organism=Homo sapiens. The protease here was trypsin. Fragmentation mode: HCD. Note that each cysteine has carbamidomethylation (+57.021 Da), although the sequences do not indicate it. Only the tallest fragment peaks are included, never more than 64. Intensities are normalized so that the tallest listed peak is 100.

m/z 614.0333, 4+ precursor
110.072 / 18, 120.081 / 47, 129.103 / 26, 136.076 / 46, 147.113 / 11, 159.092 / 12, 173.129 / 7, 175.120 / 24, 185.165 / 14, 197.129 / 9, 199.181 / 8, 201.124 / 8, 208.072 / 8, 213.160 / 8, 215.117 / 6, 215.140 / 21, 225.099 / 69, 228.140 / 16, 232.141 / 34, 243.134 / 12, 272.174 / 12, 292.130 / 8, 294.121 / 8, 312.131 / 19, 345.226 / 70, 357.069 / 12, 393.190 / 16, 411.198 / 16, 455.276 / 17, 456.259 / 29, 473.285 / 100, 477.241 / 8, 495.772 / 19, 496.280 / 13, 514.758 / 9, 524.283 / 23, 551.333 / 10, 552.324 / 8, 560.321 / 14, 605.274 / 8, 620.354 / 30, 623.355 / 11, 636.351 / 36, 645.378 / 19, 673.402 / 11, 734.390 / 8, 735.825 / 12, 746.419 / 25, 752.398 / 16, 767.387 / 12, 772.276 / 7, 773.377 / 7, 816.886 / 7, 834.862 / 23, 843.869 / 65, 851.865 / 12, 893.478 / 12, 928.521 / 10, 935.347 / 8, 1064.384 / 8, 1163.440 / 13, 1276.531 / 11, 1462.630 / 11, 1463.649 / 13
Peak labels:
mz,ion
110.07,Imm-H
120.08,Imm-F
136.08,Imm-Y
175.12,y1+
185.17,internal VI-CO
213.16,internal VI
215.12,y2-NH3+
225.10,b2+
232.14,y2+
294.12,b3-H2O+
312.13,b3+
345.23,y3+
393.19,b4-H2O+
411.20,b4+
455.28,y4-H2O+
456.26,y4-NH3+
473.29,y4+
524.28,b5+
620.35,y5+
623.36,b6+
734.39,b7-H2O+
735.83,b13++
752.40,b7+
767.39,y6+
834.86,b15-H2O++
843.87,b15++
Peptide: SHSVIVEYTHDSDTDM(ox)FQIGR
Reliability: 99%
Modified residues: oxidation on M16
Formula: C104H157N29O38S
Monoisotopic mass: 2452.0965 Da
Bond coverage: 13 of 20
Order taken from the database: S1-H2, Y8-D13, T14-D15